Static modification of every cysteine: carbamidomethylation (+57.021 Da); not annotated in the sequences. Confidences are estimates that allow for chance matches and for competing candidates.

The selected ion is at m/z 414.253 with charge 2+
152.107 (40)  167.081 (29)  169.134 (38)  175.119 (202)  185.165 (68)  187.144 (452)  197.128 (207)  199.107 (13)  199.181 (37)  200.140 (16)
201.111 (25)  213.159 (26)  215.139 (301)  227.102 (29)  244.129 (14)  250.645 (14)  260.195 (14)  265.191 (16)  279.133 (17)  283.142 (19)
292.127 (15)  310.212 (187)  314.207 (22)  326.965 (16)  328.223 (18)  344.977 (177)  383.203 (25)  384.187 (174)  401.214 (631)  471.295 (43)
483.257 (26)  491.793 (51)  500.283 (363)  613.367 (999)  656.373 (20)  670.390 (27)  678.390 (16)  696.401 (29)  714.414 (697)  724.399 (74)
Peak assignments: y1 175.12 | internal LV-CO 185.17 | a2 187.14 | b2-H2O 197.13 | internal PE-CO 199.11 | internal LV 213.16 | b2 215.14 | internal PE 227.10 | y4++ 250.65 | b3-H2O 310.21 | internal TLV 314.21 | b3 328.22 | y3-H2O 383.20 | y3-NH3 384.19 | y3 401.21 | y4-NH3 483.26 | y4 500.28 | y5 613.37 | y6-H2O 696.40 | y6 714.41
Candidates:
1. ITLVPER (prob. 99%)
Modified residues: none
Calculated mass: 826.4913 Da
Share of listed intensity explained: 86%
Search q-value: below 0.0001
Protein: Pyridoxine 5'-phosphate synthase (pdxJ, O67417)
Protein positions: 88-94
Species: Aquifex aeolicus
Order not fixed by the main ion series: P5-E6

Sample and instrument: Sample origin: Aquifex aeolicus. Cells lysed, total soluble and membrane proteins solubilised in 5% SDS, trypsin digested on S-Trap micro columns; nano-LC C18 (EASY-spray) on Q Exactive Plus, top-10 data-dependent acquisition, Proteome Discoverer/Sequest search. Experimental condition: strain: VF5; material: cells; medium: SME mineral medium with thiosulfate under H2/CO2; time: late exponential phase; extract: total protein extract (5% SDS), S-Trap digestion. Protease for the digest: trypsin. Fragmentation used: HCD.